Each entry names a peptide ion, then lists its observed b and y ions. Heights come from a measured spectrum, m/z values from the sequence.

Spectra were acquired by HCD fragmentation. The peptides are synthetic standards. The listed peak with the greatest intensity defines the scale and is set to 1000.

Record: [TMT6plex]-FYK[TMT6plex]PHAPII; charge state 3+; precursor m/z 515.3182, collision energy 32
picco 132.102: 10 (y1)
picco 245.186: 50 (y2)
picco 342.239: 240 (y3)
picco 377.239: 20 (b1)
picco 413.276: 40 (y4)
picco 449.284: 330 (b3^2)
picco 497.810: 120 (b4^2)
picco 540.302: 10 (b2)
picco 566.339: 840 (b5^2)
picco 601.858: 1000 (b6^2)
picco 650.384: 10 (b7^2)
picco 706.926: 30 (b8^2)

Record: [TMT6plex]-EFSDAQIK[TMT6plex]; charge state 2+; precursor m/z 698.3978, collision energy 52
picco 359.213: 1000 (b1)
picco 376.276: 300 (y1)
picco 489.360: 90 (y2)
picco 506.281: 170 (b2)
picco 593.313: 90 (b3)
picco 617.418: 10 (y3)
picco 688.456: 20 (y4)
picco 708.340: 640 (b4)
picco 779.377: 60 (b5)
picco 907.436: 20 (b6)

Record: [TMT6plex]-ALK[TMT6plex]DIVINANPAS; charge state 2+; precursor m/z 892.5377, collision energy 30
picco 274.140: 410 (y3)
picco 301.207: 30 (b1)
picco 388.183: 70 (y4)
picco 549.868: 260 (b6^2)
picco 606.410: 220 (b7^2)
picco 663.431: 340 (b8^2)
picco 698.950: 420 (b9^2)
picco 755.971: 1000 (b10^2)
picco 804.498: 80 (b11^2)
picco 840.016: 110 (b12^2)
picco 886.576: 70 (b4)
picco 999.660: 60 (b5)
picco 1098.729: 130 (b6)
picco 1211.813: 110 (b7)
picco 1325.856: 80 (b8)
picco 1396.893: 60 (b9)
picco 1510.936: 160 (b10)

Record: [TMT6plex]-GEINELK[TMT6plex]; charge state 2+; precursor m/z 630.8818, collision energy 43
picco 287.192: 250 (b1)
picco 376.276: 630 (y1)
picco 416.234: 1000 (b2)
picco 489.360: 300 (y2)
picco 529.318: 210 (b3)
picco 618.402: 110 (y3)
picco 643.361: 340 (b4)
picco 732.445: 150 (y4)
picco 772.404: 380 (b5)
picco 845.529: 50 (y5)
picco 885.488: 80 (b6)

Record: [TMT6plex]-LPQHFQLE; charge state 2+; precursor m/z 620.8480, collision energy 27
picco 148.060: 30 (y1)
picco 261.145: 40 (y2)
picco 343.254: 100 (b1)
picco 353.216: 190 (b4^2)
picco 389.203: 70 (y3)
picco 426.750: 230 (b5^2)
picco 490.779: 1000 (b6^2)
picco 536.271: 50 (y4)
picco 547.321: 510 (b7^2)
picco 568.366: 140 (b3)
picco 673.330: 30 (y5)
picco 705.424: 180 (b4)
picco 852.493: 130 (b5)
picco 898.442: 30 (y7)
picco 980.552: 20 (b6)

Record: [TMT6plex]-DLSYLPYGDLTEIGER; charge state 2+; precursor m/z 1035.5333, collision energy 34
picco 175.119: 220 (y1)
picco 304.162: 20 (y2)
picco 345.197: 480 (b1)
picco 361.183: 90 (y3)
picco 458.281: 280 (b2)
picco 474.267: 240 (y4)
picco 545.313: 460 (b3)
picco 603.310: 40 (y5)
picco 625.307: 20 (y11^2)
picco 704.357: 40 (y6)
picco 708.377: 770 (b4)
picco 817.441: 540 (y7)
picco 821.461: 1000 (b5)
picco 918.513: 20 (b6)
picco 932.468: 30 (y8)
picco 989.490: 90 (y9)
picco 1081.577: 50 (b7)
picco 1138.598: 20 (b8)
picco 1152.553: 60 (y10)
picco 1249.606: 970 (y11)
picco 1253.625: 160 (b9)
picco 1362.690: 200 (y12)
picco 1366.709: 30 (b10)
picco 1467.757: 10 (b11)
picco 1525.753: 100 (y13)
picco 1596.799: 30 (b12)
picco 1612.785: 100 (y14)
picco 1709.884: 10 (b13)
picco 1725.869: 70 (y15)
picco 1895.948: 10 (b15)